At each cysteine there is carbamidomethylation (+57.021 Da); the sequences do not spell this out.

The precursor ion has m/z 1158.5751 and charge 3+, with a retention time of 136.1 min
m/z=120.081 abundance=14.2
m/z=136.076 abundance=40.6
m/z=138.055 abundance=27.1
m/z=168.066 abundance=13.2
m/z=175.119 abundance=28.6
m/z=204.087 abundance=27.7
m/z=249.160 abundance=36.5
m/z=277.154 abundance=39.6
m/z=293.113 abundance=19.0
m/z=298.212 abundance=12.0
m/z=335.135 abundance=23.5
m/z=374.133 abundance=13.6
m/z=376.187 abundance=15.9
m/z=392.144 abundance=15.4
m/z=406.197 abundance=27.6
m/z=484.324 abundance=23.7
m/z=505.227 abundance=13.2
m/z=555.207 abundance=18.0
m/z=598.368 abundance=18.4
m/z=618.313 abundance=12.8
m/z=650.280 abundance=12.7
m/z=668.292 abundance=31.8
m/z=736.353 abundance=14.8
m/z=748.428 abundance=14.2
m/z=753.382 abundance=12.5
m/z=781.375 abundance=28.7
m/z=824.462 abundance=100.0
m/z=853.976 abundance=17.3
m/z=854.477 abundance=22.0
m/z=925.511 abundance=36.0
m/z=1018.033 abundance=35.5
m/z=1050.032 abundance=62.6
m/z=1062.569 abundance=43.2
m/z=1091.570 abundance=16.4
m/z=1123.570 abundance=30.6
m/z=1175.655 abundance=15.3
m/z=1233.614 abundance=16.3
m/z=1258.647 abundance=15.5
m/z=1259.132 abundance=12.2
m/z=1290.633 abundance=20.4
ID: LYEFDLINGYFPTVNYTTM(+15.99)IHTPENPVIR 99%
PTMs: oxidation on M19
Monoisotopic mass: 3472.7013 Da
Precursor mass error: +0.6 ppm
Share of listed intensity explained: 81%
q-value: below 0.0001
Residues whose order the peaks leave open: L1-Y2, F4-D5, G9-Y10, P12-M19, P23-E24, P26-I28
Assigned peaks:
- 175.119: y1
- 484.324: y4
- 598.368: y5
- 824.462: y7
- 925.511: y8
- 1062.569: y9
- 1175.655: y10
- 1050.032: y18++
- 1123.570: y19++
- 1233.614: y21++
- 1290.633: y22++
- 277.154: b2
- 406.197: b3
- 668.292: b5
- 781.375: b6
- 1018.033: y18-CH4SO++
- 1091.570: y19-CH4SO++
- 650.280: b5-H2O
- 249.160: a2
- 753.382: a6
- 293.113: YE internal
- 335.135: NGY internal
- 374.133: EFD-H2O internal
- 376.187: FDL internal
- 392.144: EFD internal
- 505.227: EFDL internal
- 555.207: YEFD internal
- 120.081: immonium F
- 136.076: immonium Y

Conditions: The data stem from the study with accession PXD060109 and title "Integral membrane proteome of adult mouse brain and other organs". The analysed material came from Mus musculus. Recorded for this sample: genotype: wild type; material: kidney; extract: integral membrane fraction (carbonate-extracted); time: adult. The protease used was trypsin.